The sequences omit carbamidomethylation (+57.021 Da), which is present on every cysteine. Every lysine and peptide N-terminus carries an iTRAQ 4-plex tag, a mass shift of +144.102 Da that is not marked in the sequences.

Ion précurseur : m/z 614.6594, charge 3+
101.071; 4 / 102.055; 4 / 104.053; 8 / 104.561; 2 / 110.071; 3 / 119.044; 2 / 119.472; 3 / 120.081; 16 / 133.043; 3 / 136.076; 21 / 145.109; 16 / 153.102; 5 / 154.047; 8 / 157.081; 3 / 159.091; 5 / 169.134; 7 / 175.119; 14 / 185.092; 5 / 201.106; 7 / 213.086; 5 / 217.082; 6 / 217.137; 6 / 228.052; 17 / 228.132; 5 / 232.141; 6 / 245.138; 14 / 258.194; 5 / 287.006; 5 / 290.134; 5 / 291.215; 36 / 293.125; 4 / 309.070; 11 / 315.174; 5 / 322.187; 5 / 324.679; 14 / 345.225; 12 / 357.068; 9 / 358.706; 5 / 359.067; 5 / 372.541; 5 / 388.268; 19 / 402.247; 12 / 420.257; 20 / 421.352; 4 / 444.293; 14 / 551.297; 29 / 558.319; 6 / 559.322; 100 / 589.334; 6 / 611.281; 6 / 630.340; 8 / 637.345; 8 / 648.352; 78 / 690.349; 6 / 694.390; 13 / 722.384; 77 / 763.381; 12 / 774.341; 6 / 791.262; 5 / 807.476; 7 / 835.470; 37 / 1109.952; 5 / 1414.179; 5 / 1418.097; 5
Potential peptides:
1. SIVDYILMDPMEK - almost certain, 99%
Calculated monoisotopic mass: 1840.9558 Da; Error: +0.3 ppm; Cleavages seen: 11 of 12; Protein's organism: Mus musculus; Precursor neutral mass: 1840.956 Da; Residues whose order the peaks leave open: L7-M8
Fragment matches: {"y1": 291.215, "y2": 420.257, "y3": 551.297, "y4": 648.352, "y4^2": 324.679, "y5": 763.381, "b1": 232.141, "b2": 345.225, "b3": 444.293, "b4": 559.322, "b5": 722.384, "b6": 835.470, "y2-H2O": 402.247, "y4-H2O": 630.340, "a5": 694.390, "a6": 807.476, "int. DP-CO": 185.092, "int. DP": 213.086, "Imm-E": 102.055, "Imm-M": 104.053, "Imm-Y": 136.076, "tag ion": 145.109}

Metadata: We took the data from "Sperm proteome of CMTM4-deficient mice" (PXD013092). The specimen is from Mus musculus. Sample conditions: material: sperm; itraq mix: Cmtm4 knockout and wild type. The digest was prepared with trypsin. The peptides were measured on Q Exactive.